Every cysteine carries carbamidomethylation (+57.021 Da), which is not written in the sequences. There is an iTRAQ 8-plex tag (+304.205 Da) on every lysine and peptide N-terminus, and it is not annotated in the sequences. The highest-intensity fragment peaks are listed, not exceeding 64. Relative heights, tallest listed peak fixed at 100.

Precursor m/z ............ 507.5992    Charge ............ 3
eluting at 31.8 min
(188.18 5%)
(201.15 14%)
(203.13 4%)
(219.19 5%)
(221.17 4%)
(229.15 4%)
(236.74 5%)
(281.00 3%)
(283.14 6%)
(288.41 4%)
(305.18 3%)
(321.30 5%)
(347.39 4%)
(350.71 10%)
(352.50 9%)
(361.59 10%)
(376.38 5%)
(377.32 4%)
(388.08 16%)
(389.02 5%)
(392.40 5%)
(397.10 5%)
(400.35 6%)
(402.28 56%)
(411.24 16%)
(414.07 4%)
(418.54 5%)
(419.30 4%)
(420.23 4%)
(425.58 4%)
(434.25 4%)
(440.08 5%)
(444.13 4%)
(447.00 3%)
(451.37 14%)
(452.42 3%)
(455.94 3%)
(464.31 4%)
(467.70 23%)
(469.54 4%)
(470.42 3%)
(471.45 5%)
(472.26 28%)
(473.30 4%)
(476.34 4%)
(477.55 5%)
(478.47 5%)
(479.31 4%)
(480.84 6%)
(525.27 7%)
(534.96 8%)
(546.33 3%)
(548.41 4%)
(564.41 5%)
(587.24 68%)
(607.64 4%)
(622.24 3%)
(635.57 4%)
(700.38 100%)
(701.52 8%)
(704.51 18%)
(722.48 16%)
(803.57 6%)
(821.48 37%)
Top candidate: SQDSVLDPAER
Reliability: 0.99
Competing matches: nothing close
Precursor mass error: -1.8 ppm
Bonds covered: 4 of 10
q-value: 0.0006
Precursor neutral mass: 1519.776 Da
Stretches of unproven order: S1-S4, P8-R11
Ion assignments:
472.26,y4
587.24,y5 +D
700.38,y6 +L
350.71,y6++
400.35,y7++ +V
722.48,b4
821.48,b5 +V
411.24,b5++
467.70,b6++ +L
402.28,b5-H2O++
473.30,y4 iso1
701.52,y6 iso1

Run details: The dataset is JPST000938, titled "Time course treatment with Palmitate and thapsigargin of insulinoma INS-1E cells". Organism(s): Rattus rattus. Sample conditions: material: INS-1E insulinoma cells; strain: INS-1E. Enzyme used for proteolysis: trypsin. Instrument = LTQ Orbitrap Velos; fragmentation = CID. Fragment m/z values are accurate only to about 0.5.